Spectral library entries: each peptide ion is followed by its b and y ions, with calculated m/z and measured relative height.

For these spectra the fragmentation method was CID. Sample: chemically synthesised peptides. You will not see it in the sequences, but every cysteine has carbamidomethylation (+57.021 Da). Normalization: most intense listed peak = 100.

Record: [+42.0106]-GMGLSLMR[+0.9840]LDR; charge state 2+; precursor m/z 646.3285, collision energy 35
1117.538  39 <b10+>; 1061.577  10 <y9+>; 1004.556  2 <y8+>; 1002.511  87 <b9+>; 891.472  100 <y7+>; 889.427  19 <b8+>
804.440  42 <y6+>; 732.342  72 <b7+>; 691.356  95 <y5+>; 601.301  55 <b6+>; 596.812  30 <y10++>; 560.315  77 <y4+>
559.273  14 <b10++>; 531.292  12 <y9++>; 502.781  11 <y8++>; 488.217  44 <b5+>; 445.217  7 <b8++>; 403.230  90 <y3+>
402.723  7 <y6++>; 401.185  49 <b4+>; 290.146  77 <y2+>; 288.101  54 <b3+>; 231.080  14 <b2+>

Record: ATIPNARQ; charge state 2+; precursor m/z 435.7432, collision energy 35
724.410  3 <b7+>; 698.394  6 <y6+>; 585.310  100 <y5+>; 488.258  2 <y4+>; 362.709  2 <b7++>; 349.701  29 <y6++>
303.178  1 <y2+>; 293.159  22 <y5++>; 286.176  5 <b3+>; 173.092  3 <b2+>

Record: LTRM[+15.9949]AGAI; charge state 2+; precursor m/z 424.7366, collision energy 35
735.382  10 <y7+>; 717.371  100 <b7+>; 646.334  24 <b6+>; 634.334  24 <y6+>; 589.313  18 <b5+>; 518.276  5 <b4+>
478.233  1 <y5+>; 371.240  5 <b3+>; 368.195  6 <y7++>; 359.189  81 <b7++>; 331.198  3 <y4+>; 323.671  3 <b6++>
295.160  1 <b5++>; 260.160  4 <y3+>; 215.139  8 <b2+>; 203.139  12 <y2+>; 132.102  18 <y1+>

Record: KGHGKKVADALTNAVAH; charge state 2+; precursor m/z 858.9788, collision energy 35
1561.881  17 <b16+>; 1490.844  22 <b15+>; 1394.775  5 <y14+>; 1391.775  6 <b14+>; 1337.754  2 <y13+>; 1320.738  3 <b13+>
1209.659  10 <y12+>; 1206.695  4 <b12+>; 1105.648  8 <b11+>; 1081.564  8 <y11+>; 992.564  5 <b10+>; 982.495  10 <y10+>
921.526  26 <b9+>; 911.458  5 <y9+>; 806.500  7 <b8+>; 796.431  25 <y8+>; 794.931  17 <y16++>; 781.444  100 <b16++>
766.421  19 <y15++>; 745.926  35 <b15++>; 735.462  6 <b7+>; 725.394  3 <y7+>; 697.891  2 <y14++>; 696.391  13 <b14++>
660.873  1 <b13++>; 636.394  5 <b6+>; 612.310  5 <y6+>; 603.851  2 <b12++>; 553.327  1 <b11++>; 511.262  3 <y5+>
508.299  7 <b5+>; 397.219  2 <y4+>; 380.204  2 <b4+>; 326.182  2 <y3+>; 323.183  3 <b3+>

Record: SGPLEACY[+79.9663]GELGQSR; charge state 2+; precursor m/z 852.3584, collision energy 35
1529.598  3 <b14+>; 1462.603  3 <y12+>; 1442.566  7 <b13+>; 1349.519  14 <y11+>; 1314.507  5 <b12+>; 1257.486  23 <b11+>
1220.477  100 <y10+>; 1149.439  38 <y9+>; 1144.402  16 <b10+>; 1015.359  4 <b9+>; 989.409  21 <y8+>; 958.338  17 <b8+>
808.842  16 <y14++>; 780.332  73 <y13++>; 746.379  34 <y7+>; 731.805  8 <y12++>; 715.308  5 <b7+>; 689.358  5 <y6+>
675.263  3 <y11++>; 610.742  5 <y10++>; 575.223  2 <y9++>; 560.315  22 <y5+>; 555.277  8 <b6+>; 495.208  1 <y8++>
484.240  10 <b5+>; 447.231  34 <y4+>; 390.210  6 <y3+>; 355.198  5 <b4+>; 262.151  5 <y2+>

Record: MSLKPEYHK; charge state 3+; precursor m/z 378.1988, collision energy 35
673.330  2 <y5+>; 501.274  100 <y8++>; 493.742  8 <b8++>; 457.758  17 <y7++>; 401.216  1 <y6++>; 219.080  5 <b2+>

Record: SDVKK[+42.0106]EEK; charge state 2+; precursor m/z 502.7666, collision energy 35
858.420  8 <b7+>; 802.467  4 <y6+>; 729.378  14 <b6+>; 703.398  13 <y5+>; 600.335  2 <b5+>; 575.304  16 <y4+>
459.251  4 <y7++>; 430.230  4 <b4+>; 429.714  1 <b7++>; 405.198  1 <y3+>; 401.737  100 <y6++>; 352.203  3 <y5++>
302.135  1 <b3+>; 276.155  10 <y2+>; 203.066  2 <b2+>; 147.113  1 <y1+>

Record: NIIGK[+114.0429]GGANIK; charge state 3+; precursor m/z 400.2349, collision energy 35
559.320  6 <y6+>; 542.827  13 <y10++>; 502.298  2 <y5+>; 486.285  100 <y9++>; 429.743  15 <y8++>; 413.233  2 <b8++>
341.218  5 <b3+>; 320.692  2 <b5++>; 280.164  1 <y6++>; 228.134  17 <b2+>

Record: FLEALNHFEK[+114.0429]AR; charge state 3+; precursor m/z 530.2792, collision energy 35
721.381  5 <y11++>; 664.839  100 <y10++>; 600.318  12 <y9++>; 564.799  4 <y8++>; 508.257  3 <y7++>; 461.239  1 <b4+>
390.202  2 <b3+>; 261.160  9 <b2+>

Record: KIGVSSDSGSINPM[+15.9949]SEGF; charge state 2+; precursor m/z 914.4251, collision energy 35
1586.664  4 <y16+>; 1476.700  4 <b15+>; 1430.574  6 <y14+>; 1389.668  9 <b14+>; 1343.542  3 <y13+>; 1256.510  5 <y12+>
1242.632  1 <b13+>; 1145.580  100 <b12+>; 1141.483  8 <y11+>; 1054.451  5 <y10+>; 1031.537  63 <b11+>; 997.430  3 <y9+>
831.421  32 <b9+>; 803.375  22 <b16++>; 797.313  47 <y7+>; 774.399  7 <b8+>; 738.854  4 <b15++>; 695.338  4 <b14++>
687.367  12 <b7+>; 683.271  79 <y6+>; 586.218  2 <y5+>; 572.340  3 <b6+>; 485.308  2 <b5+>; 439.182  3 <y4+>
398.276  4 <b4+>

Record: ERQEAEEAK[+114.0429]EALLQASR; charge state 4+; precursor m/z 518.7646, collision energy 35
943.412  2 <b8+>; 872.374  2 <b7+>; 870.432  4 <b14++>; 806.402  28 <b13++>; 758.452  1 <y7+>; 749.860  77 <b12++>
743.332  7 <b6+>; 729.881  6 <y12++>; 693.318  42 <b11++>; 687.415  2 <y6+>; 665.360  23 <y11++>; 657.800  8 <b10++>
648.336  4 <y16+++>; 633.313  6 <b16+++>; 614.289  11 <b5+>; 604.302  19 <b15+++>; 600.838  27 <y10++>; 596.302  6 <y15+++>
593.278  14 <b9++>; 580.623  22 <b14+++>; 574.331  26 <y5+>; 565.320  24 <y9++>; 543.252  7 <b4+>; 537.937  52 <b13+++>
510.602  9 <y13+++>; 500.243  40 <b12+++>; 486.923  7 <y12+++>; 472.209  18 <b8++>; 462.548  30 <b11+++>; 461.247  100 <y4+>
444.251  14 <y8++>; 438.869  3 <b10+++>; 436.691  12 <b7++>; 414.210  2 <b3+>; 400.895  2 <y10+++>; 395.855  2 <b9+++>
379.730  4 <y7++>; 372.170  11 <b6++>; 344.211  9 <y6++>; 333.188  48 <y3+>; 307.648  4 <b5++>; 287.669  18 <y5++>
286.151  2 <b2+>; 272.130  1 <b4++>; 262.151  13 <y2+>; 231.127  8 <y4++>; 175.119  3 <y1+>